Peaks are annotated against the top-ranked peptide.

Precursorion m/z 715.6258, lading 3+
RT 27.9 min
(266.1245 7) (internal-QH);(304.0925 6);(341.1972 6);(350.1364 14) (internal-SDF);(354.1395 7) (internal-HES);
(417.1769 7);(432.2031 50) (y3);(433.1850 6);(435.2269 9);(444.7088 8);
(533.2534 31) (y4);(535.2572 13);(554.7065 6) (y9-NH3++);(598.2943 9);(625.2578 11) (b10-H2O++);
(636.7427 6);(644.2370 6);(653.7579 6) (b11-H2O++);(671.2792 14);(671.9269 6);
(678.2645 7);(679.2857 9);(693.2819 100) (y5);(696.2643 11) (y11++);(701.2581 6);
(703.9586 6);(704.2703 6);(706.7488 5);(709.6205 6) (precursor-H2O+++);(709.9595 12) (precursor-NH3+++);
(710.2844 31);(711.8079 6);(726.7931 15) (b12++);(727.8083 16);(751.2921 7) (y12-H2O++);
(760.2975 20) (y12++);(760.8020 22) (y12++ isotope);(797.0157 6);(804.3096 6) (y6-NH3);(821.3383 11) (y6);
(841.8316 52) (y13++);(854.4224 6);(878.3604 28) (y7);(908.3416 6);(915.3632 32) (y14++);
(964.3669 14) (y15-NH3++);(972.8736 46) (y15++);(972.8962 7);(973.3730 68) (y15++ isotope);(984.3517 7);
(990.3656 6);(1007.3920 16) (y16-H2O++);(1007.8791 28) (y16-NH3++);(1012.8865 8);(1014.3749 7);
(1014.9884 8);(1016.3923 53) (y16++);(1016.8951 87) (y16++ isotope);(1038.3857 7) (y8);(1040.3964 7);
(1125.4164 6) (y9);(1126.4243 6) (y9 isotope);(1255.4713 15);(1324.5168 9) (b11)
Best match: LSDFYQHESC[+57.0215]GQC[+57.0215]TPC[+57.0215]R (very high, 99%)
Molecular formula: C87H129N27O31S3
Monoisotopic mass: 2143.8510 Da
Backbone bonds with an ion: 13 of 16
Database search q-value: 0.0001
Order not fixed by the main ion series: H7-E8, P15-R17

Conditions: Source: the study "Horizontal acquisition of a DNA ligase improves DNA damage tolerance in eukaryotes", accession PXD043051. This sample is of Adineta vaga origin. Experimental condition: material: whole animal soluble protein extract. Digestion: trypsin. The experiment used timsTOF Pro as its mass spectrometer.